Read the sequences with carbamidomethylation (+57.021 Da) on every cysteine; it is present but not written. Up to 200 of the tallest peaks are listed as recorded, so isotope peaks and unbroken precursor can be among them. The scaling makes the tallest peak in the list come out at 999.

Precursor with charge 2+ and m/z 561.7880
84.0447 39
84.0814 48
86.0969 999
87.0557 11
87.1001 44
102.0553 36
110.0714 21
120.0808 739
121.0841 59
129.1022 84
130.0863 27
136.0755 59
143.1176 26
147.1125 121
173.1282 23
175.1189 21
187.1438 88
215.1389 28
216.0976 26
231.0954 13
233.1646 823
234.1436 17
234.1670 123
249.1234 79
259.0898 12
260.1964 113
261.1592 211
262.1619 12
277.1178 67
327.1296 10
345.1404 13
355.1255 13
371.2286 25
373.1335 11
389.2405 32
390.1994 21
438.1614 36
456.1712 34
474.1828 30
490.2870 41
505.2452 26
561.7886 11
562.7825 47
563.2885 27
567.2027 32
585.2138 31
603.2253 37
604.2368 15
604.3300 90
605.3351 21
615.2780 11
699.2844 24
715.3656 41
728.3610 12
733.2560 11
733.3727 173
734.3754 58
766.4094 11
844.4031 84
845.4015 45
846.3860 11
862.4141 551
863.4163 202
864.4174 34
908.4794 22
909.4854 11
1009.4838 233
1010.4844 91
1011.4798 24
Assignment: LFEENTELK, probability 99%
Modifications: none
Precursor error: +0.9 ppm
Explained intensity: 90%
Bond coverage: 8 of 8
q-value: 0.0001
Protein match: Ankyrin repeat protein 1 (GL50803_0027925, A8B440)
Species: Giardia intestinalis
Order taken from the database: none
Peak labels: 86.10 is L/I immonium, 233.16 is a2, 120.08 is F immonium, 862.41 is y7, 1009.48 is y8, 261.16 is b2, 863.42 is y7 iso1, 733.37 is y6, 234.17 is a2 iso1, 147.11 is y1, 260.20 is y2, 1010.48 is y8 iso1, 604.33 is y5, 129.10 is y1-H2O, 844.40 is y7-H2O, 249.12 is internal-FE-CO, 277.12 is internal-FE, 121.08 is F immonium iso1, 734.38 is y6 iso1, 84.08 is K-NH3 immonium, 845.40 is y7-H2O iso1, 87.10 is L/I immonium iso1, 490.29 is y4, 715.37 is y6-H2O, 84.04 is E-H2O immonium, 102.06 is E immonium, 864.42 is y7 iso2, 389.24 is y3, 474.18 is internal-EENT, 130.09 is y1-NH3, 216.10 is internal-NT, 505.25 is y8++, 371.23 is y3-H2O, 1011.48 is y8 iso2, 390.20 is b3, 605.34 is y5 iso1, 355.13 is internal-EEN-H2O, 231.10 is internal-TE, 345.14 is internal-ENT, 259.09 is internal-EE, 262.16 is b2 iso1, 561.79 is parent++, 87.06 is N immonium, 615.28 is b5-H2O, 373.13 is internal-EEN, 327.13 is internal-ENT-H2O

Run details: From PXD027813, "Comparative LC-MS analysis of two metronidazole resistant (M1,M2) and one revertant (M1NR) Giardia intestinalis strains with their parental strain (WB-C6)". The specimen is from Giardia lamblia ATCC 50803. The sample: material: trophozoite cells; medium: TYI-S-33; strain: WB-C6; genotype: parental, metronidazole sensitive. The peptides come from proteins digested with trypsin. The spectra come from Q Exactive Plus, and fragmentation was by HCD.